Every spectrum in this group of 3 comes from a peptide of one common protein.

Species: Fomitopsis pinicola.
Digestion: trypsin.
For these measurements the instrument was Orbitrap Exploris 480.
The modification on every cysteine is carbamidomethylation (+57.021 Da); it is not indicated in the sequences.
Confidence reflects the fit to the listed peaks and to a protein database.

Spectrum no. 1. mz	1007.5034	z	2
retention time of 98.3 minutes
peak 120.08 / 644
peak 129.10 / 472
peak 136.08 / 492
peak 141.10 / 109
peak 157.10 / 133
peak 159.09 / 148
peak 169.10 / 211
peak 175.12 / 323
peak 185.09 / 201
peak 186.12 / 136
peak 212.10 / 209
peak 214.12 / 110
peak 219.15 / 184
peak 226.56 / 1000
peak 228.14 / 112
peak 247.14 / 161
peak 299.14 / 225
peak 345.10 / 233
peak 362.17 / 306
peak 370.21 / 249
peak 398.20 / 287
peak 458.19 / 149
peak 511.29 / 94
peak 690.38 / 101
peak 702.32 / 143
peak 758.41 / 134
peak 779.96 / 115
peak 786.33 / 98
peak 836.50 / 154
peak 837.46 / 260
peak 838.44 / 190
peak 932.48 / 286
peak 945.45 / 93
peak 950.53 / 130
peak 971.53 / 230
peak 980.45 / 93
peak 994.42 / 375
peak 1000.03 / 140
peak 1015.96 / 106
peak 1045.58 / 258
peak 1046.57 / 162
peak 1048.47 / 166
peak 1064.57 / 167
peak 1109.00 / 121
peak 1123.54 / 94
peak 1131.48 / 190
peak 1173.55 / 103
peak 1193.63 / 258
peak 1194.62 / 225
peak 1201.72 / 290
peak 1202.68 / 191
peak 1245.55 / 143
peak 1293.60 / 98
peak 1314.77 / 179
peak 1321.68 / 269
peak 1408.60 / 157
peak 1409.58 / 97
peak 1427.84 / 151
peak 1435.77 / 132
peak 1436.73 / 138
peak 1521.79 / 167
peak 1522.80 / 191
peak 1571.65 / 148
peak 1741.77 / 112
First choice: FVDMSLQENIFSSVIER
Match probability: 0.99
Peak annotations: 175.12 (y1) | 690.38 (y6) | 837.46 (y7) | 950.53 (y8) | 1064.57 (y9) | 1193.63 (y10) | 1321.68 (y11) | 1521.79 (y13) | 247.14 (b2) | 362.17 (b3) | 1046.57 (y9-18) | 219.15 (a2) | 120.08 (immonium F)

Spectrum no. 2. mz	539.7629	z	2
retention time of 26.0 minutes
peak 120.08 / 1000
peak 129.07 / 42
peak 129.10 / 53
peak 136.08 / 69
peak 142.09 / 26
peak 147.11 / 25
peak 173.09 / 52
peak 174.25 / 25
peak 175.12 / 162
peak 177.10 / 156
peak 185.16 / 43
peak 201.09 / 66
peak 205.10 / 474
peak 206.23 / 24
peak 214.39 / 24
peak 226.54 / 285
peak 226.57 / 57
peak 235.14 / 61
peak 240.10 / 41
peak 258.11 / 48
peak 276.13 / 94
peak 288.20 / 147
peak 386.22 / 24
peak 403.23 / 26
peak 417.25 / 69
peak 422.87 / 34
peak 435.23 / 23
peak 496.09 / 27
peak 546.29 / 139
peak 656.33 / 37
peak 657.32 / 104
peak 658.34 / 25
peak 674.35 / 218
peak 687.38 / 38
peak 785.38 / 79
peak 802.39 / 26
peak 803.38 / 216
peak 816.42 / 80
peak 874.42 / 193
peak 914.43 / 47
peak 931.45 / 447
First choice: FGAEQEEIR
Match probability: 0.99
Peak annotations: 175.12 (y1) | 288.20 (y2) | 417.25 (y3) | 546.29 (y4) | 674.35 (y5) | 803.38 (y6) | 874.42 (y7) | 931.45 (y8) | 205.10 (b2) | 276.13 (b3) | 656.33 (y5-18) | 657.32 (y5-17) | 785.38 (y6-18) | 177.10 (a2) | 129.07 (int. GA) | 173.09 (int. AE-28) | 201.09 (int. AE) | 240.10 (int. EQ-18) | 258.11 (int. EQ) | 120.08 (immonium F)

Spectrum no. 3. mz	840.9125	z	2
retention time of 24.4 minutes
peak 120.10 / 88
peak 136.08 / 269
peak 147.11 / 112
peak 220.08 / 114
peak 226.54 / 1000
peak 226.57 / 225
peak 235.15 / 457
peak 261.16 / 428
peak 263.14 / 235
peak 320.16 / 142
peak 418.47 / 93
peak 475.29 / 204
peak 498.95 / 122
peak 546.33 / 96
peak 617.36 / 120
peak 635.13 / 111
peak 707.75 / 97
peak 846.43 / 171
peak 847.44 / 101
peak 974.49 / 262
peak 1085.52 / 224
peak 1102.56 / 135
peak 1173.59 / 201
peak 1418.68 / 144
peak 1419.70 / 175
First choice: VYGSTAQQNDAATIGGK
Match probability: 0.99
Peak annotations: 147.11 (y1) | 261.16 (y3) | 475.29 (y5) | 546.33 (y6) | 617.36 (y7) | 846.43 (y9) | 974.49 (y10) | 1102.56 (y11) | 1173.59 (y12) | 1418.68 (y15) | 263.14 (b2) | 320.16 (b3) | 1085.52 (y11-17) | 235.15 (a2) | 136.08 (immonium Y)

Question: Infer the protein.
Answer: TATA-binding protein interacting (TIP20) domain-containing protein (FOMPIDRAFT_1061571, S8FI96, Fomitopsis schrenkii).

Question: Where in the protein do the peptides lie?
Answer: VYGSTAQQNDAATIGGK (406-422), FVDMSLQENIFSSVIER (849-865), FGAEQEEIR (866-874).

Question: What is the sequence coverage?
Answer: In residues: 43 of 1221, or 4%.